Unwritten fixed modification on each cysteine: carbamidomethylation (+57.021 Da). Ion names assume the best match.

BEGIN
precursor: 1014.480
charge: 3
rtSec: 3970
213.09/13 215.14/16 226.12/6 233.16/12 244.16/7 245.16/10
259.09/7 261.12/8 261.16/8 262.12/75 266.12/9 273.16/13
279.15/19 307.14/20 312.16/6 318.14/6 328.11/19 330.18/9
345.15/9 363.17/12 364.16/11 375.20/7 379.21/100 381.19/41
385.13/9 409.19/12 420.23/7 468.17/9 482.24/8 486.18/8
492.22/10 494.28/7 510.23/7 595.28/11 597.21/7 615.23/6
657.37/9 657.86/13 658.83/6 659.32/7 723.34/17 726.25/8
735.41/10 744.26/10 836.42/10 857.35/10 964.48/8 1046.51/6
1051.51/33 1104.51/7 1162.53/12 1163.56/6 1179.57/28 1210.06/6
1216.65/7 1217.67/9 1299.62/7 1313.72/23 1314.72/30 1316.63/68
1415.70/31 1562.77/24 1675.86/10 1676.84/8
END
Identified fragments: y3 (379.21), b3 (262.12), y11 (1316.63), a4 (381.19), y9 (1051.51), y12 (1415.70), y10 (1179.57), y13 (1562.77), int PDD (328.11), y6 (723.34), int IT (215.14), int PD (213.09), b4 (409.19), int FI-CO (233.16), y5 (595.28), y14 (1675.86), y7 (836.42), int HQ (266.12), int PDDG (385.13), y8 (964.48), int FI (261.16), int PDDGT (486.18), y11-NH3 (1299.62), int EE (259.09), y18²⁺ (1046.51), int PDDGTE (615.23), y21²⁺ (1210.06)
Top candidate: GFGFITPDDGTEELFVHQSQIQTDGFR
Posterior probability: 0.95
Chemical formula: C136H197N35O45
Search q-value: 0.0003
Order not shown by the fragments: G1-G3, I5-T6, P7-D9, G10-E13, T23-D24, G25-R27

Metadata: Peptides were generated by digestion with trypsin. Peptide fragmentation: HCD.